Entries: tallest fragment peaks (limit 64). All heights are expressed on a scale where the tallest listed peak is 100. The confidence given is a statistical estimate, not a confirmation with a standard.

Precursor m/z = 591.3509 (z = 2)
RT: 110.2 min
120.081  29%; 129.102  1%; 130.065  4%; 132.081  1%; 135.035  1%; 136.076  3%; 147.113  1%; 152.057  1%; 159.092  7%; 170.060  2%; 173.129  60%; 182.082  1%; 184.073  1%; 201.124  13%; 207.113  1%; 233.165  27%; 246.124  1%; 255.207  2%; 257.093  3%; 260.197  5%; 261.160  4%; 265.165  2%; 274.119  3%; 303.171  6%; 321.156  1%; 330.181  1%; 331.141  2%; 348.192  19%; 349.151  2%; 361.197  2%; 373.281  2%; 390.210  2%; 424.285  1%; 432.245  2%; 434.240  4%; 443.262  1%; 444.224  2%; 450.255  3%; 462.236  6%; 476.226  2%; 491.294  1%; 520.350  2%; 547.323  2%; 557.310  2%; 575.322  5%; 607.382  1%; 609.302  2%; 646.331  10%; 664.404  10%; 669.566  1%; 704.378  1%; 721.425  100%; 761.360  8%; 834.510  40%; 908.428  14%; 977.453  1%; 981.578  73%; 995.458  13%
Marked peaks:
  120.081 immonium F
  129.102 y1-H2O
  147.113 y1
  173.129 a2
  201.124 b2
  233.165 internal-IF-CO
  260.197 y2
  261.160 internal-IF
  330.181 b3-H2O
  348.192 b3
  349.151 internal-GGSF
  373.281 y3
  443.262 b4-H2O
  491.294 y9 2+
  520.350 y4
  547.323 a6
  557.310 b6-H2O
  575.322 b6
  607.382 y5
  664.404 y6
  721.425 y7
  834.510 y8
  981.578 y9
Candidate peptides: {"SIFIGGSFILK": 0.99}
Modifications: none
Elemental formula: C58H92N12O14
Theoretical neutral mass: 1180.6856 Da
Precursor mass error: +1.4 ppm
Intensity explained: 77%
Bonds covered: 9 of 10
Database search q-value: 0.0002
From protein: Magnesium transporter NIPA2 (NIPA2, Q8N8Q9)
Position in protein: 21-31
Organism: Homo sapiens
Residues the ladder does not order: S1-I2
Probably co-isolated: WSFDGIDRW (2+, m/z 591.27): b2 274.119, y2 361.197, y3 476.226, y5 646.331, y6 761.360, y7 908.428, b8 977.453, y8 995.458

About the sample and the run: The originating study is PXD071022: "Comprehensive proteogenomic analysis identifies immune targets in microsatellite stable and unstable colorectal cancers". The sample material stems from Homo sapiens. Experimental condition: material: primary tumor tissue (colon); clinical group: gastrointestinal stromal tumor; extract: HLA class I peptides (W6/32 immunoprecipitation). Keep in mind that nobody digested this sample with a protease before measuring it. Which instrument? Orbitrap Ascend.